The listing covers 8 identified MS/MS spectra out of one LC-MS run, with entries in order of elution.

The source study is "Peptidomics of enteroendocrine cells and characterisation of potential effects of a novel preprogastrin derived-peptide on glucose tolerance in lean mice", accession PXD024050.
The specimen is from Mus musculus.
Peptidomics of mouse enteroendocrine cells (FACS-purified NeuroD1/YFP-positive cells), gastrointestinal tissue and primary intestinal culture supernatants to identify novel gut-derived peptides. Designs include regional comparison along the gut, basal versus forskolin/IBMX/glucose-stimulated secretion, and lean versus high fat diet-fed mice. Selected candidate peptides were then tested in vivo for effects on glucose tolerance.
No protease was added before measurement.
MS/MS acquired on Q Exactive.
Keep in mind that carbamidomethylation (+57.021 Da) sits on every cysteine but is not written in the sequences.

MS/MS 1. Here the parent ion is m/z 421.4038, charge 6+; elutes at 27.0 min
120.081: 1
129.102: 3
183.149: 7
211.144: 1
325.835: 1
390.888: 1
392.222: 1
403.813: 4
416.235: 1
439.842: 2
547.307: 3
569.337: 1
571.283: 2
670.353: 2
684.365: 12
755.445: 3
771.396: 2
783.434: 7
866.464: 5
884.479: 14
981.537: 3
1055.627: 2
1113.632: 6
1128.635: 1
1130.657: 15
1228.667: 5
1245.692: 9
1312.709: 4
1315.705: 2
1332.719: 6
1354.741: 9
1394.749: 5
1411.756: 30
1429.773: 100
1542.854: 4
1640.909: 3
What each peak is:
1130.657 y10+
1245.692 y11+
1332.719 y12+
1429.773 y13+
1542.854 y14+
547.307 y15+++
569.337 b5+
684.365 b6+
783.434 b7+
392.222 b7++
884.479 b8+
981.537 b9+
1113.632 y10-NH3+
1228.667 y11-NH3+
1315.705 y12-NH3+
1411.756 y13-H2O+
866.464 b8-H2O+
755.445 a7+
183.149 int(PI-CO)
211.144 int(PI)
Best candidate: IGRIEDVTPIPSDSTRRKGGRRG [90%]
Molecular formula: C104H183N39O34
Monoisotopic mass: 2522.3790 Da
Intensity explained: 85%
Neutral mass: 2522.379 Da

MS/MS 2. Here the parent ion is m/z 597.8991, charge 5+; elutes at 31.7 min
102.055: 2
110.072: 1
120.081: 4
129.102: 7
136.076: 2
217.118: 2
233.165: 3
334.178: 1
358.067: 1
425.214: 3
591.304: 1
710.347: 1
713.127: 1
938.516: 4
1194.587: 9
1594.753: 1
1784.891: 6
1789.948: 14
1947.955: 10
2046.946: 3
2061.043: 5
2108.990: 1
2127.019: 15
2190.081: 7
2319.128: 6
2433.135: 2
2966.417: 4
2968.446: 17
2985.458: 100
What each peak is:
425.214 y3+
334.178 y5++
938.516 b8+
1784.891 b15+
1947.955 b16+
2061.043 b17+
2190.081 b18+
2319.128 b19+
129.102 a2+
2985.458 precursor+
102.055 E immonium
110.072 H immonium
120.081 F immonium
136.076 Y immonium
Best candidate: GVKRPREDHGRGYFEYIEENKYSR [90%]
Molecular formula: C131H197N41O40
Monoisotopic mass: 2984.4642 Da
Intensity explained: 67%
Neutral mass: 2984.459 Da

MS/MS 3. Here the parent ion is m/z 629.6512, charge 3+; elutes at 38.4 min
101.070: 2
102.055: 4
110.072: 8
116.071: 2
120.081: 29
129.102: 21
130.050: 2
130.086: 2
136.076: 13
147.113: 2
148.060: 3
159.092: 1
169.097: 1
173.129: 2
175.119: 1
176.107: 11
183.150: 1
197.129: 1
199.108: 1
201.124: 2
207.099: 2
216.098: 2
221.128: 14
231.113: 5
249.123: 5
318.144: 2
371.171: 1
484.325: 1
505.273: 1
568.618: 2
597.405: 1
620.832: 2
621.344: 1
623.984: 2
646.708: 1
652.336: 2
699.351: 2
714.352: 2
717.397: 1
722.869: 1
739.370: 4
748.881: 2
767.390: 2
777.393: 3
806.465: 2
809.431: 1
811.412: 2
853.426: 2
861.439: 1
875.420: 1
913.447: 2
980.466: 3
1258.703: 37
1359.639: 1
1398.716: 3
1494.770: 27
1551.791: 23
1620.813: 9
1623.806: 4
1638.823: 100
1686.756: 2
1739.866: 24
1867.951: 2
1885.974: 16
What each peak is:
505.273 y5+
652.336 y6+
739.370 y7+
913.447 y9+
699.351 y14++
1494.770 y15+
1551.791 y16+
1638.823 y17+
1739.866 y18+
249.123 b2+
767.390 y16-H2O++
1620.813 y17-H2O+
811.412 y17-NH3++
861.439 y18-H2O++
231.113 b2-H2O+
318.144 b3-H2O+
221.128 a2+
623.984 precursor-NH3+++
173.129 int(IS-CO)
201.124 int(IS)
120.081 F immonium
Best candidate: FTSGPGARISSSSFSRVGS [99%]
Molecular formula: C80H127N25O28
Monoisotopic mass: 1885.9282 Da
Intensity explained: 60%
Neutral mass: 1885.932 Da

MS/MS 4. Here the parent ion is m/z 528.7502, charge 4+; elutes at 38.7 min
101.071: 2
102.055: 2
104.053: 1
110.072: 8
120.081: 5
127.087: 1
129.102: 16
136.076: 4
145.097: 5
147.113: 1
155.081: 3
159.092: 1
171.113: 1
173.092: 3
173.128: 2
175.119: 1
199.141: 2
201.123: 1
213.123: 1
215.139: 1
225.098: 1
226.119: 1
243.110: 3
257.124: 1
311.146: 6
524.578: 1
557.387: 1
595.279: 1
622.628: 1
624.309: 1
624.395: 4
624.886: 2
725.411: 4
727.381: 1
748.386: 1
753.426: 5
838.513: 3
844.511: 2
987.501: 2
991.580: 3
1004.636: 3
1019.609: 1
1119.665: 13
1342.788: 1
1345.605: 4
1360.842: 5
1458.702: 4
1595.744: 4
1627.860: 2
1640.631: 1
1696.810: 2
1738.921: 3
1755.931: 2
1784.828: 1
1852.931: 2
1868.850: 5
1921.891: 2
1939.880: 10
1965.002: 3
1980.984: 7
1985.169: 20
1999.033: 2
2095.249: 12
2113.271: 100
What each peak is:
243.110 y2+
725.411 y6+
987.501 y8+
1345.605 y12+
1458.702 y13+
1595.744 y14+
1696.810 y15+
1868.850 y17+
1939.880 y18+
173.092 b2+
225.098 y2-H2O+
1921.891 y18-H2O+
155.081 b2-H2O+
226.119 b3-H2O+
145.097 a2+
102.055 E immonium
110.072 H immonium
120.081 F immonium
Best candidate: ATAGDTHLGGEDFDNRLVSH [90%]
Molecular formula: C88H134N28O33
Monoisotopic mass: 2110.9668 Da
Intensity explained: 22%
Neutral mass: 2110.972 Da

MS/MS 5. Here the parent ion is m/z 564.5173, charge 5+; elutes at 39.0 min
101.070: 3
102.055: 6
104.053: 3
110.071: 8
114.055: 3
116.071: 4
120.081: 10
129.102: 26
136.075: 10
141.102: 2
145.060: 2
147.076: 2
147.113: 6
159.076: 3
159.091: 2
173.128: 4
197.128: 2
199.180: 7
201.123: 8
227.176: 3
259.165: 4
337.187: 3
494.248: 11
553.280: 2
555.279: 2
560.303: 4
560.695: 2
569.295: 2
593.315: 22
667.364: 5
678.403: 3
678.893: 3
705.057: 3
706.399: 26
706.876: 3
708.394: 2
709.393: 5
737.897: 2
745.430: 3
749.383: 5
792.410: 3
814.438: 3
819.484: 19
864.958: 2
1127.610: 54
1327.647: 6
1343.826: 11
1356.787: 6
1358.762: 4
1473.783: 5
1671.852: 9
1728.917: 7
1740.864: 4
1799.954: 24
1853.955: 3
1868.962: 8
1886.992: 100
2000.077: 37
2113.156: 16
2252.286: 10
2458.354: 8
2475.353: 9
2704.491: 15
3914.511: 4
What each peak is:
147.113 y1+
1356.787 y11+
678.893 y11++
1728.917 y14+
864.958 y14++
1799.954 y15+
1886.992 y16+
2000.077 y17+
667.364 y17+++
2113.156 y18+
705.057 y18+++
494.248 b4+
593.315 b5+
706.399 b6+
819.484 b7+
129.102 y1-H2O+
1868.962 y16-H2O+
678.403 a6+
159.076 int(SA)
173.128 int(IS-CO)
199.180 int(LL-CO)
201.123 int(IS)
227.176 int(LL)
101.070 Q immonium
102.055 E immonium
110.071 H immonium
Best candidate: ARHEVLLISAEQDKRAVERLEVEK [90%]
Molecular formula: C121H208N38O39
Monoisotopic mass: 2817.5461 Da
Intensity explained: 62%
Neutral mass: 2817.550 Da

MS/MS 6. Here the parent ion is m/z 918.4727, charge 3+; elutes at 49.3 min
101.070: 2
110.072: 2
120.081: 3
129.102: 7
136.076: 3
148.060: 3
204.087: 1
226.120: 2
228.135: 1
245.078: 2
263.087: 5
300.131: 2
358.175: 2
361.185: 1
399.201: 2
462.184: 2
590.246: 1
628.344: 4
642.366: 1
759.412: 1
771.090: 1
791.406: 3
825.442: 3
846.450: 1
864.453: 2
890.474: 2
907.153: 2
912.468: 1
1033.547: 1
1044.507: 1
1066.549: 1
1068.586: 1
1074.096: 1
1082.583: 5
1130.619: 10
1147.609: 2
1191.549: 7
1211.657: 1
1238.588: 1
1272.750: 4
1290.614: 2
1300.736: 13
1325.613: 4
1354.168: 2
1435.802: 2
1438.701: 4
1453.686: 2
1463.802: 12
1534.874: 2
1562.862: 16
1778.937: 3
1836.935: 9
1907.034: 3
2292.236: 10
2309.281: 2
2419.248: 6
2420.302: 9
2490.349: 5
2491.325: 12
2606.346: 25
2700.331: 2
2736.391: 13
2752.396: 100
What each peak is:
148.060 y1+
263.087 y2+
462.184 y4+
590.246 y5+
1191.549 y11+
1290.614 y12+
1453.686 y13+
358.175 b3+
1130.619 b9+
1300.736 b11+
1463.802 b12+
1562.862 b13+
825.442 b14++
1778.937 b15+
1907.034 b16+
1082.583 b19++
2292.236 b20+
2420.302 b21+
2491.325 b22+
2606.346 b23+
245.078 y2-H2O+
226.120 b2-NH3+
642.366 b11-NH3++
1435.802 a12+
1534.874 a13+
912.468 precursor-H2O+++
228.135 int(VQ)
101.070 Q immonium
120.081 F immonium
136.076 Y immonium
Best candidate: NKDIRKFLDGIYVSEKGTVQQADE [98%]
Molecular formula: C120H193N33O41
Monoisotopic mass: 2752.4032 Da
Intensity explained: 46%
Neutral mass: 2752.396 Da

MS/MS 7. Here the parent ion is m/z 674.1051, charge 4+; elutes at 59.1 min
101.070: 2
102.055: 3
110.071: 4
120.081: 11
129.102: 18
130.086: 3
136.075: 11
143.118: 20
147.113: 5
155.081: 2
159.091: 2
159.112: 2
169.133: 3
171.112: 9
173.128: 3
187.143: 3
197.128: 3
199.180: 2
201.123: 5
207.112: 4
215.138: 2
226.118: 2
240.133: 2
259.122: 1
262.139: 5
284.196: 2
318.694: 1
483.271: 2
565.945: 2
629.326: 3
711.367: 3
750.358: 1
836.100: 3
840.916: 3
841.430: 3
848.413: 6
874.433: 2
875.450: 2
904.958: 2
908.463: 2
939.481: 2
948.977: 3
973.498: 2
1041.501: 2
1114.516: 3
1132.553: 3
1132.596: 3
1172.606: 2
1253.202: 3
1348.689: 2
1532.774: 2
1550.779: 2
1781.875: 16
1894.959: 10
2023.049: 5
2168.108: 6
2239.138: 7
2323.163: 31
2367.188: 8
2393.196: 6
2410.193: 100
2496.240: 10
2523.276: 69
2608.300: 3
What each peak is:
147.113 y1+
262.139 y2+
483.271 y8++
711.367 y12++
840.916 y14++
1781.875 y15+
1894.959 y16+
2023.049 y17+
2323.163 y20+
2410.193 y21+
2523.276 y22+
171.112 b2+
284.196 b3+
129.102 y1-H2O+
130.086 y1-NH3+
1532.774 y13-NH3+
939.481 y16-NH3++
2393.196 y21-NH3+
143.118 a2+
173.128 int(LS-CO)
187.143 int(IT-CO)
197.128 int(IT-H2O)
201.123 int(LS)
215.138 int(IT)
101.070 Q immonium
102.055 E immonium
136.075 Y immonium
Best candidate: GLLSGNEKITMQNLNDRLASYLDK [90%]
Molecular formula: C115H193N33O39S
Monoisotopic mass: 2692.3854 Da
Intensity explained: 74%
Neutral mass: 2692.391 Da

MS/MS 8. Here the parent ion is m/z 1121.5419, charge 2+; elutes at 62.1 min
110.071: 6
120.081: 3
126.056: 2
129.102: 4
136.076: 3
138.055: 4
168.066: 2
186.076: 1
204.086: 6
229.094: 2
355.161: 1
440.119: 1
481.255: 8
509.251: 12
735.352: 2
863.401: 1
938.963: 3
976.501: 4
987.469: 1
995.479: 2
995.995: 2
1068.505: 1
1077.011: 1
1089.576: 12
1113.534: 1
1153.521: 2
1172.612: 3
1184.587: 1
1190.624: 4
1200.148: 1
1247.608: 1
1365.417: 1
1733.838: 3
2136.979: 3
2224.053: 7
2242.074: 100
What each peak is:
1153.521 y11+
1733.838 y16+
509.251 b4+
735.352 b6+
863.401 b7+
976.501 b8+
1089.576 b9+
1190.624 b10+
995.479 b18++
1077.011 b19++
355.161 b3-NH3+
1172.612 b10-H2O+
1068.505 b19-NH3++
481.255 a4+
2242.074 precursor+
110.071 H immonium
120.081 F immonium
136.076 Y immonium
Best candidate: (-17.03)-QLFHPEQLITGKEDAANNYA [90%]
Molecular formula: C100H148N26O33
Monoisotopic mass: 2241.0702 Da
Intensity explained: 79%
Neutral mass: 2241.069 Da